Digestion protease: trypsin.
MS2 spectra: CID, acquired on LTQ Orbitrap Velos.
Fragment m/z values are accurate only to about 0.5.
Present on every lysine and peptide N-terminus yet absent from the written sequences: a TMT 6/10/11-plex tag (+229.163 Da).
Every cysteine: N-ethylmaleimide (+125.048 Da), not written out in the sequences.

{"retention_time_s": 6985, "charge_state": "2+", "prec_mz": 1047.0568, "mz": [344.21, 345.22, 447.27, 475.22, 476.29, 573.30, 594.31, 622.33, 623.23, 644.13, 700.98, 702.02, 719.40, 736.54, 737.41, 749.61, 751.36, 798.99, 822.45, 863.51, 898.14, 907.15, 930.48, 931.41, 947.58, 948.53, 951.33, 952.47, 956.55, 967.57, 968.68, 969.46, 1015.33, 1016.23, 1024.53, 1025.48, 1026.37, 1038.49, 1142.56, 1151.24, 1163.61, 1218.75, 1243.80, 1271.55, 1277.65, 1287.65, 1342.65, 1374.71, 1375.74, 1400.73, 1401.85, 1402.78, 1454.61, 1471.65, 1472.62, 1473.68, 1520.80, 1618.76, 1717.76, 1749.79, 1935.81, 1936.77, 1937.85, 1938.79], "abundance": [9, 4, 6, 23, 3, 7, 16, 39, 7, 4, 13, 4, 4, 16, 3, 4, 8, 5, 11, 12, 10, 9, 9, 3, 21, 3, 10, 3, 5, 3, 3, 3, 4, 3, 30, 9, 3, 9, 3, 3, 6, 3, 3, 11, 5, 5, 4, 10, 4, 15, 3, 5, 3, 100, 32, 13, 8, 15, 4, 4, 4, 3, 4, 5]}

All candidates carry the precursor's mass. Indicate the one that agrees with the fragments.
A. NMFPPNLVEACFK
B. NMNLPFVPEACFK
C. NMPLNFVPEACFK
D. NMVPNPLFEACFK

NMFPPNLVEACFK, labeled A. Matched b and y ions by option: 19 for A, 13 for B, 12 for C and 11 for D.

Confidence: 0.99
Assigned peaks:
b1: 344.21
a2: 447.27
b2: 475.22
b2 isotope: 476.29
y7-H2O++: 573.30
a3: 594.31
b3: 622.33
b3 isotope: 623.23
b4: 719.40
y10++: 736.54
y3: 751.36
y4: 822.45
b6: 930.48
b6 isotope: 931.41
y5: 951.33
y5 isotope: 952.47
b8: 1142.56
y7: 1163.61
b9: 1271.55
y8: 1277.65
b10: 1342.65
y9: 1374.71
y9 isotope: 1375.74
y10: 1471.65
y10 isotope: 1472.62
y11: 1618.76
b12: 1717.76
y12: 1749.79